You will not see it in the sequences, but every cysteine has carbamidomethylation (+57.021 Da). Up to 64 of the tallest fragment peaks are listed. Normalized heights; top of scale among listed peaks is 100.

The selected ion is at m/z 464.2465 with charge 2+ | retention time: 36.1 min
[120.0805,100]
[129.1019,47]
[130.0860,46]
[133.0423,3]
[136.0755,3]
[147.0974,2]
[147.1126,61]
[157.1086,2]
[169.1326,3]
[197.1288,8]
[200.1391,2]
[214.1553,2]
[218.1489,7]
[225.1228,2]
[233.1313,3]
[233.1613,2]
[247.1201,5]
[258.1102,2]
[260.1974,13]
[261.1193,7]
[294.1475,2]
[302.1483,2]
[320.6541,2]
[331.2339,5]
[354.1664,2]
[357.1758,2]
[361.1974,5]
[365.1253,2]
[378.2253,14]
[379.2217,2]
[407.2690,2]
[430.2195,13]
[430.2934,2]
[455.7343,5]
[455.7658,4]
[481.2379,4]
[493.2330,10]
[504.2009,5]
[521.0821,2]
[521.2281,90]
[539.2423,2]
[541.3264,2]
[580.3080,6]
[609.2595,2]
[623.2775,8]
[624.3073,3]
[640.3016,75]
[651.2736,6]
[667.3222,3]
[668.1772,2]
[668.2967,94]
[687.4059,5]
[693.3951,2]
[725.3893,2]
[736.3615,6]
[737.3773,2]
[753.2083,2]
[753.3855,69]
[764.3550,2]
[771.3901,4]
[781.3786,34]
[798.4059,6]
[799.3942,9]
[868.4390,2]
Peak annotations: 147.1126 = y1 +K, 260.1974 = y2 +L, 407.2690 = y3 +F, 624.3073 = y5 +GC, 771.3901 = y6 +F, 361.1974 = b3 +RFG, 521.2281 = b4 +C, 261.1193 = b4++, 668.2967 = b5 +F, 781.3786 = b6 +L, 129.1019 = y1-H2O, 130.0860 = y1-NH3, 504.2009 = b4-NH3, 651.2736 = b5-NH3, 764.3550 = b6-NH3, 493.2330 = a4, 640.3016 = a5, 753.3855 = a6, 455.7343 = p-NH3++, 365.1253 = internal FGC, 120.0805 = immonium F, 133.0423 = immonium C(cam)
Peptide matches:
#1 RFGCFLK | 0.99
Molecular formula: C43H66N12O9S
Explained intensity: 81%
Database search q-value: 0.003
Organism: Homo sapiens
Order taken from the database: none

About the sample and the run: The sample comes from Homo sapiens. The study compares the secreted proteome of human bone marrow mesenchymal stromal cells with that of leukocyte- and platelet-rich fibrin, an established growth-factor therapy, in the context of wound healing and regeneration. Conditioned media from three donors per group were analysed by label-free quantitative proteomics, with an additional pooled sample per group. Conditions of this sample: material: L-PRF conditioned medium; extract: conditioned medium, 3 kDa ultrafiltration. Protein digestion was performed with trypsin. Precursors were fragmented using HCD; instrument: LTQ Orbitrap Elite.